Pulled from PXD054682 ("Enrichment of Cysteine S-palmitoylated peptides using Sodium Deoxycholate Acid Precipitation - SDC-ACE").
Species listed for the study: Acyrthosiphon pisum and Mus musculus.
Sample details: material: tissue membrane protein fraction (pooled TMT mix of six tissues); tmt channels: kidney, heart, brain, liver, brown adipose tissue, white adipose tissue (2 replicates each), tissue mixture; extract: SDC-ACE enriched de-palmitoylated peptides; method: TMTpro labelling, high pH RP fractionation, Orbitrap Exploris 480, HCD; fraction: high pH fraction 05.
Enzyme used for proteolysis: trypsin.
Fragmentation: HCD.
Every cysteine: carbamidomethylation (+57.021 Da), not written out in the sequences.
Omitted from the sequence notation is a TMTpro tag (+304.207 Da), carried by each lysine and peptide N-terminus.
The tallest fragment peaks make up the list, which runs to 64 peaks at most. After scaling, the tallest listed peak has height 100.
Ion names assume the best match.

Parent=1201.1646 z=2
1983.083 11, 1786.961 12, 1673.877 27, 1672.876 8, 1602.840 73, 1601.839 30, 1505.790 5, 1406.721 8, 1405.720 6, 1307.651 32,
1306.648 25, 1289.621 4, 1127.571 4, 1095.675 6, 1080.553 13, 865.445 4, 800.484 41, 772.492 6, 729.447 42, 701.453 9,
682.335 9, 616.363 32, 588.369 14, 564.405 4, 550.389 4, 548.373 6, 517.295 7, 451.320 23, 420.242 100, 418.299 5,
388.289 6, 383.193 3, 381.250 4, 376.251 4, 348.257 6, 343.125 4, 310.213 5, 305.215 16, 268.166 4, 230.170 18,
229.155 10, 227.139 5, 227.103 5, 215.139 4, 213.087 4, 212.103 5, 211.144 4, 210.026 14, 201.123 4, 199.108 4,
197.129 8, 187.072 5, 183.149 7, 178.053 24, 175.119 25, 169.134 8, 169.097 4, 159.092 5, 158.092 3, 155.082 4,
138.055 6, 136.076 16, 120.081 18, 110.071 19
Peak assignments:
175.12	y1+ +R
682.34	y5+
1080.55	y9+
1306.65	y11+ +PE
1405.72	y12+ +V
1601.84	y14+ +PV
1672.88	y15+ +A
420.24	b1+ +D
517.30	b2+ +P
616.36	b3+ +V
729.45	b4+ +L
800.48	b5+ +A
1095.68	b8+ +PVV
158.09	y1-NH3+
1289.62	y11-NH3+
588.37	a3+
701.45	a4+
772.49	a5+
169.10	internal AP
169.13	internal PV-CO
187.07	internal EG
197.13	internal PV
199.11	internal PE-CO
227.10	internal PE
268.17	internal APV
310.21	internal PVL
381.25	internal PVLA
383.19	internal VPEG
136.08	immonium Y
305.22	intact tag
1307.65	y11+ isotope
1406.72	y12+ isotope
Sequence: DPVLAPVVPEGVLEYCLAR
Confidence: confident, 99%
Modified residues: only the fixed ones | Elemental formula: C103[13C]7H178N24[15N]2O31S | Theoretical neutral mass: 2400.3048 Da | Precursor mass error: +4.1 ppm | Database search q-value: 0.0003 | Protein: Nucleolar pre-ribosomal-associated protein 1 (Urb1, Q571H0) | Residues: 1205-1223 | Measured neutral mass: 2400.315 Da | Residues whose order the peaks leave open: P6-V7, P9-E10, G11-E14, Y15-A18